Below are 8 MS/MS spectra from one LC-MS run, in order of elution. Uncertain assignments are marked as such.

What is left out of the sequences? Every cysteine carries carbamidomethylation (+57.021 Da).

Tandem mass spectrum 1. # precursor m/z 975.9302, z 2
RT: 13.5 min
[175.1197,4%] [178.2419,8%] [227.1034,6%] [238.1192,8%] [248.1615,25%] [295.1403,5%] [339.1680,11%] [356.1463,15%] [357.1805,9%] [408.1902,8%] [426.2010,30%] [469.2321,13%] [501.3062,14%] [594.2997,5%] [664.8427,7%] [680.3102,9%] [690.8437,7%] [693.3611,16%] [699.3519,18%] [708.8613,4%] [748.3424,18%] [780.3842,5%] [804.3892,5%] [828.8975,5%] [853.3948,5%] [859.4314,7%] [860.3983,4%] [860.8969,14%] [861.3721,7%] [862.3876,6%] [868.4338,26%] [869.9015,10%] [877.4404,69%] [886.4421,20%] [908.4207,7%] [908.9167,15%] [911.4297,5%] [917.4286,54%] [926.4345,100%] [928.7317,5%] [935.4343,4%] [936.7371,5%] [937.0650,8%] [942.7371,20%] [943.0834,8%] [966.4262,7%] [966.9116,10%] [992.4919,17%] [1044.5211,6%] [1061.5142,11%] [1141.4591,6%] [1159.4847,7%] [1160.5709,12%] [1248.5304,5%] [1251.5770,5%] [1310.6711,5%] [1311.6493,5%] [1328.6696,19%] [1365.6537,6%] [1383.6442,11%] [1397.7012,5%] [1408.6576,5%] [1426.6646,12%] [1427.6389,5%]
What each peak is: 248.1615 = y2 | 664.8427 = y13-H3PO4++ | 680.3102 = y6 | 748.3424 = y14-H3PO4++ | 861.3721 = y15++ | 877.4404 = y8-H2O | 966.9116 = prec-H2O++ | 992.4919 = y9 | 1061.5142 = y10-H3PO4 | 1141.4591 = y10-H2O | 1159.4847 = y10 | 1160.5709 = y11-H3PO4 | 1328.6696 = y13-H3PO4 | 1408.6576 = y13-H2O | 1426.6646 = y13
Call: AGTKS(+79.97)PAVS(+79.97)PSKTSEDTK [good]
Mods: phosphorylation on S5 and phosphorylation on S9
Calculated monoisotopic mass: 1949.8384 Da
Mass error: +3.8 ppm
Source protein: Beta-adducin (Add2, Q9QYB8)
Species: Mus musculus
Order taken from the database: A1-T3, K4-S5, P6-V8, P10-K12, T13-D16, T17-K18

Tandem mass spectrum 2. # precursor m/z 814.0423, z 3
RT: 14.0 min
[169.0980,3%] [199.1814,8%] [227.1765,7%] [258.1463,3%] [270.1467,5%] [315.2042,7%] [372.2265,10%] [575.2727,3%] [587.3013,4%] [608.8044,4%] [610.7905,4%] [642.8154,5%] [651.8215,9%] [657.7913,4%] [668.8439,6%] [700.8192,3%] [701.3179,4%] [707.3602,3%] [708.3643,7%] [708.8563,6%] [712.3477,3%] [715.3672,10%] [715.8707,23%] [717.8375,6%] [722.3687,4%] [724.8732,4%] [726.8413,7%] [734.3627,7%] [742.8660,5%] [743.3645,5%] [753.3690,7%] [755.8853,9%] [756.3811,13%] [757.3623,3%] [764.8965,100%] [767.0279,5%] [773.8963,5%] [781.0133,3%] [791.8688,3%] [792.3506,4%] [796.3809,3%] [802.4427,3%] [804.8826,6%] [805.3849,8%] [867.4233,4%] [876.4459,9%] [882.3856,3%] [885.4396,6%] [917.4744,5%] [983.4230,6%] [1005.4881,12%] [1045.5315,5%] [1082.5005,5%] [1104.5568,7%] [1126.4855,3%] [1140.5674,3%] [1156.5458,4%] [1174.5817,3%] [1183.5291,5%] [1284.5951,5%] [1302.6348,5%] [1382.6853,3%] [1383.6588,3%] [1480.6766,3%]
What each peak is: 258.1463 = y2-NH3 | 372.2265 = y3 | 753.3690 = b7-H3PO4 | 876.4459 = y8 | 1005.4881 = y9 | 1104.5568 = y10
Call: AQQRAES(+79.97)PETSAVESTQSTPQK [tentative]; else AQQRAESPETS(+79.97)AVESTQSTPQK [speculative]; else AQQRAESPET(+79.97)SAVESTQSTPQK [speculative]
These differ only in where the modification sits.

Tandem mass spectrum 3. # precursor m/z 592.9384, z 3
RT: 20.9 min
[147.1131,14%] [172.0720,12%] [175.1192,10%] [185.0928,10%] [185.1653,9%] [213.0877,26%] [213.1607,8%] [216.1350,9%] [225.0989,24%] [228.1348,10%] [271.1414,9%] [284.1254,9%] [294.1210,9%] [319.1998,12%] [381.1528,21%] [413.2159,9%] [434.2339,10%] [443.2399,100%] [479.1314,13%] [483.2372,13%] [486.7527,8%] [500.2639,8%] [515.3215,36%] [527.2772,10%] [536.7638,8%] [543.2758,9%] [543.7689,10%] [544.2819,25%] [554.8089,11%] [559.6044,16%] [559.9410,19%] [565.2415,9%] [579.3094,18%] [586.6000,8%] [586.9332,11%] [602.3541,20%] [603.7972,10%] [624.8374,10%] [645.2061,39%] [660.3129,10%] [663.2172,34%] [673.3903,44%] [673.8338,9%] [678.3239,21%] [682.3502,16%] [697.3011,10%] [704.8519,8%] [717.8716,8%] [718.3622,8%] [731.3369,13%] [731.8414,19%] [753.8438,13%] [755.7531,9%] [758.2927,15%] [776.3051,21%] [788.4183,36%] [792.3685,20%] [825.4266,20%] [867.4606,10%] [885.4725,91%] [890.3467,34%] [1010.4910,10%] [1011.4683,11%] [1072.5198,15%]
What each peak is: 147.1131 = y1 | 172.0720 = b2 | 271.1414 = b3 | 586.9332 = prec-H2O+++ | 697.3011 = y12++ | 704.8519 = y13-H3PO4++ | 753.8438 = y13++ | 1010.4910 = b10
Call: GNVLASHSPM(+15.99)S(+79.97)PENIK [fair]; else GNVLASHS(+79.97)PM(+15.99)SPENIK [speculative]
These differ only in where the modification sits.
Source protein: Dedicator of cytokinesis protein 3 (Dock3, Q8CIQ7)
Species: Mus musculus

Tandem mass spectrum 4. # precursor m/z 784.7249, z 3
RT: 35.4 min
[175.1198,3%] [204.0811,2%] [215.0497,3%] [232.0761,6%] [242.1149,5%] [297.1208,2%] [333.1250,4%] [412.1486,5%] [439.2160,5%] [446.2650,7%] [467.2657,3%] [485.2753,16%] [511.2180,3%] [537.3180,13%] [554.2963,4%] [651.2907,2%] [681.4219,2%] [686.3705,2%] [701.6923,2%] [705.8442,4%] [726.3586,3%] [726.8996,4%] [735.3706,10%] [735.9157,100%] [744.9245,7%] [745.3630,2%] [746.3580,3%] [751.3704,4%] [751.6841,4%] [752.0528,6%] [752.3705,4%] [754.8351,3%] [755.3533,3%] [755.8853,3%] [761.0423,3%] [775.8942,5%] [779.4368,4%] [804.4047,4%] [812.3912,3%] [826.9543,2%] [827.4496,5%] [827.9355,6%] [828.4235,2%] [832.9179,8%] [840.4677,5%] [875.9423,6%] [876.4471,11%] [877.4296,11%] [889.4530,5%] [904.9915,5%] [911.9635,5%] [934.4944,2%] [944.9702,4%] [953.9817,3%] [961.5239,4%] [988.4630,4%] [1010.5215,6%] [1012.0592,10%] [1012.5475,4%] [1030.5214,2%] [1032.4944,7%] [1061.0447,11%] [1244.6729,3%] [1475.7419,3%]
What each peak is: 204.0811 = a2 | 232.0761 = b2 | 242.1149 = PGS internal | 333.1250 = b3 | 439.2160 = y8++ | 467.2657 = y5-H2O | 485.2753 = y5 | 554.2963 = y6-H3PO4 | 745.3630 = b7 | 752.0528 = prec-H3PO4+++ | 755.8853 = y14++ | 761.0423 = y21+++ | 779.4368 = y8-H3PO4 | 804.4047 = y15++ | 832.9179 = y16++ | 840.4677 = y17-H3PO4++ | 877.4296 = y8 | 889.4530 = y17++ | 904.9915 = y18-H3PO4++ | 944.9702 = y18-H2O++ | 953.9817 = y18++ | 961.5239 = y19-H3PO4++ | 1010.5215 = y19++ | 1012.0592 = y20-H3PO4++ | 1061.0447 = y20++ | 1475.7419 = b14
Call: ACTLELGPHQSPALPKS(+79.97)PPGSK [good]
Mods: phosphorylation on S17
Calculated monoisotopic mass: 2351.1345 Da
Mass error: +7.8 ppm
Source protein: FERM, ARHGEF and pleckstrin domain-containing protein 1 (Farp1, F8VPU2)
Species: Mus musculus
Order taken from the database: H9-L14, P15-S17, P18-K22

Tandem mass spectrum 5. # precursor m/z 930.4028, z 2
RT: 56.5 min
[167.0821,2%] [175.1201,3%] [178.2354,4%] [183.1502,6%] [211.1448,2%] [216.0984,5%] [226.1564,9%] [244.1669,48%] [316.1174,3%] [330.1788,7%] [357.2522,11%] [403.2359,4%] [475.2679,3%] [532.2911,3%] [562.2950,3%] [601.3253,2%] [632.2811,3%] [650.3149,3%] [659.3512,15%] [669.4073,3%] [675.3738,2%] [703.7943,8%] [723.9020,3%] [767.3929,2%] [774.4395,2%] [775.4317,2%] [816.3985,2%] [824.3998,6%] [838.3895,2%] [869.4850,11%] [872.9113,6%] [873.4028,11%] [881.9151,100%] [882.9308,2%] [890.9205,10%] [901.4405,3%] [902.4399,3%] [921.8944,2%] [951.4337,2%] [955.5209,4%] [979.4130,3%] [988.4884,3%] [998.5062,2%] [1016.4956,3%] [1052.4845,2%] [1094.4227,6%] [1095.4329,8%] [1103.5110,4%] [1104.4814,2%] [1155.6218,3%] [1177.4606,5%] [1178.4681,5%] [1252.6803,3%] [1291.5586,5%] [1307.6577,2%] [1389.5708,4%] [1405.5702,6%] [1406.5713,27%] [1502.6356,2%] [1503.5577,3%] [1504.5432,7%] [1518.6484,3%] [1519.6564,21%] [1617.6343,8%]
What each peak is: 226.1564 = y2-H2O | 244.1669 = y2 | 316.1174 = b3 | 357.2522 = y3 | 921.8944 = prec-NH3++ | 979.4130 = b8 | 1094.4227 = b9 | 1177.4606 = b10-H3PO4 | 1178.4681 = b10-H3PO4 iso1 | 1405.5702 = b12-H3PO4 | 1503.5577 = b12 | 1518.6484 = b13-H3PO4
Call: DAEMDRNFDT(+79.97)LDLPK [good]
Mods: phosphorylation on T10
Calculated monoisotopic mass: 1858.7808 Da
Mass error: +5.5 ppm
Source protein: Splicing regulator ARVCF (Arvcf, P98203)
Species: Mus musculus
Order taken from the database: D1-E3, M4-F8, T10-D12, P14-K15

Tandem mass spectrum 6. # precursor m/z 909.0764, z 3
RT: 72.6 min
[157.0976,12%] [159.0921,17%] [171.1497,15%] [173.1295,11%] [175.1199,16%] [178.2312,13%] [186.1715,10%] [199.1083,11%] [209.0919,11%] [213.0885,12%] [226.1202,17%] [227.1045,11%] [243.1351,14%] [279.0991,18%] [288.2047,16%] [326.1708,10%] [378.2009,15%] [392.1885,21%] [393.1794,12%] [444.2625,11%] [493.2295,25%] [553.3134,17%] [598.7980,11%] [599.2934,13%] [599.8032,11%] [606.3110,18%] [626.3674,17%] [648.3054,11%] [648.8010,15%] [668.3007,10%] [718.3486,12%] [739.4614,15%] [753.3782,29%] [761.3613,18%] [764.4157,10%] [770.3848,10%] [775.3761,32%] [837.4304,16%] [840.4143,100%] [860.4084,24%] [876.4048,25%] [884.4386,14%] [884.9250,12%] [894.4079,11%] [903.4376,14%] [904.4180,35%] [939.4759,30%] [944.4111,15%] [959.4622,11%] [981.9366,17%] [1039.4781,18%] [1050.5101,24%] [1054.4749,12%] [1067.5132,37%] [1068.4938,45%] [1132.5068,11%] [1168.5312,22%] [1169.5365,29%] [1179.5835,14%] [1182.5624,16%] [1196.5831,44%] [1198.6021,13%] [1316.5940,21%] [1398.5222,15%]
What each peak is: 209.0919 = b2-NH3 | 226.1202 = b2 | 378.2009 = y4 | 392.1885 = b4-H2O | 393.1794 = b4-NH3 | 493.2295 = y5 | 598.7980 = y11++ | 606.3110 = y6 | 753.3782 = y7 | 761.3613 = b8-H3PO4 | 840.4143 = y8 | 876.4048 = prec-H3PO4+++ | 939.4759 = y9 | 1050.5101 = y10-NH3 | 1196.5831 = y11 | 1398.5222 = b13-H2O
Call: QPPSPQGS(+79.97)PEDDTLEQVSFLDSSGK [fair]; else QPPS(+79.97)PQGSPEDDTLEQVSFLDSSGK [speculative]
These differ only in where the modification sits.
Source protein: 480-kDa ankyrinG (Ank3, W6PPR4)
Species: Mus musculus

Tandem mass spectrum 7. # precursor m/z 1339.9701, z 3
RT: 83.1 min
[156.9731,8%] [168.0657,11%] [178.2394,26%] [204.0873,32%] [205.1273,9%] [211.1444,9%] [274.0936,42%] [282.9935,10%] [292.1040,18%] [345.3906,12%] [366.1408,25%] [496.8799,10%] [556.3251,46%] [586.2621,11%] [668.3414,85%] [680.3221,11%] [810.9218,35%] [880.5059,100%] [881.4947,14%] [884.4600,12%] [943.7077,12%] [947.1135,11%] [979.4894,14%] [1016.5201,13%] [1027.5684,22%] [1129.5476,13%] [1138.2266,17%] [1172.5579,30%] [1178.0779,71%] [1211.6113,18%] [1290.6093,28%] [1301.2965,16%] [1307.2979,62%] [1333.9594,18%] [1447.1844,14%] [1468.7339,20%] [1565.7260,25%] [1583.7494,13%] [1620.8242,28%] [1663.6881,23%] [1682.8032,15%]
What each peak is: 211.1444 = PL internal | 556.3251 = y6 | 810.9218 = y17++ | 880.5059 = y9 | 884.4600 = y18++ | 1016.5201 = y20++ | 1027.5684 = y10 | 1129.5476 = y22++ | 1178.0779 = y23++ | 1307.2979 = prec-H3PO4+++ | 1333.9594 = prec-H2O+++ | 1447.1844 = b27-H3PO4++ | 1468.7339 = y28++ | 1565.7260 = b14-H3PO4 | 1620.8242 = y17 | 1663.6881 = b14 | 1682.8032 = b31-H3PO4++
Call: (+42.01)-MDETSPLVS(+79.97)PERAQPPEYTFPSGSGAHFPQVPGGAVR [tentative]; else (+42.01)-MDETS(+79.97)PLVSPERAQPPEYTFPSGSGAHFPQVPGGAVR [tentative]; else (+42.01)-MDET(+79.97)SPLVSPERAQPPEYTFPSGSGAHFPQVPGGAVR [speculative]
These differ only in where the modification sits.
Source protein: Phosphatidylinositol 4-kinase type 2-alpha (Pi4k2a, Q2TBE6)
Species: Mus musculus

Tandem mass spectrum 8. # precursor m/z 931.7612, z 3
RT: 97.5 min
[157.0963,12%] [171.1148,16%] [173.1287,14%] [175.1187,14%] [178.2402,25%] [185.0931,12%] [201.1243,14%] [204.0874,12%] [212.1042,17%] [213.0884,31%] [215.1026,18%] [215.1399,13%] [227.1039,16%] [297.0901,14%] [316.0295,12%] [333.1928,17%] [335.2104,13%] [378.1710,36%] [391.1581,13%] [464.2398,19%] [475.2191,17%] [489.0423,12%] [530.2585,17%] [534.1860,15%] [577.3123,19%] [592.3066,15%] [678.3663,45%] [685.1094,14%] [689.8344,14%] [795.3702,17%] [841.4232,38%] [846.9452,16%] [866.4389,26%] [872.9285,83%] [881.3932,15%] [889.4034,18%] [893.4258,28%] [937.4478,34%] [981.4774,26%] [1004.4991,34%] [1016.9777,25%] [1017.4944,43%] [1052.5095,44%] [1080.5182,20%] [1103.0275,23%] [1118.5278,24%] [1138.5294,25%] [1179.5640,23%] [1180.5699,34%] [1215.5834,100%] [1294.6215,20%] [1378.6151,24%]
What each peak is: 157.0963 = PS-CO internal | 173.1287 = SL-CO internal | 175.1187 = y1 | 185.0931 = PS internal | 201.1243 = SL internal | 212.1042 = PN internal | 213.0884 = PD internal | 215.1026 = b2 | 215.1399 = LT internal | 333.1928 = y3 | 378.1710 = b3 | 577.3123 = y5 | 592.3066 = b5 | 678.3663 = y6 | 689.8344 = y11++ | 841.4232 = y7 | 872.9285 = y15-H3PO4++ | 1004.4991 = y8 | 1052.5095 = y18-H3PO4++ | 1103.0275 = y19-H3PO4++ | 1118.5278 = y9 | 1215.5834 = y10
Call: VDYLTPDFPSLS(+79.97)YPNYYTLMTGR [tentative]; else VDYLTPDFPS(+79.97)LSYPNYYTLMTGR [tentative]
These differ only in where the modification sits.
Source protein: Glycerophosphocholine cholinephosphodiesterase ENPP6 (Enpp6, Q8BGN3)
Species: Mus musculus

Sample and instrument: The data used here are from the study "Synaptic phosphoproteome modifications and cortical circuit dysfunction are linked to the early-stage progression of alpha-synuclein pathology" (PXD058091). Species: Mus musculus. Experimental condition: strain: C57; material: sensorimotor cortex homogenate; treatment: alpha-synuclein preformed fibrils; time: 3 months post-injection; extract: phosphopeptide enrichment (PolyMAC). Protein digestion was performed with trypsin. Which instrument and fragmentation? Orbitrap Fusion Lumos and HCD.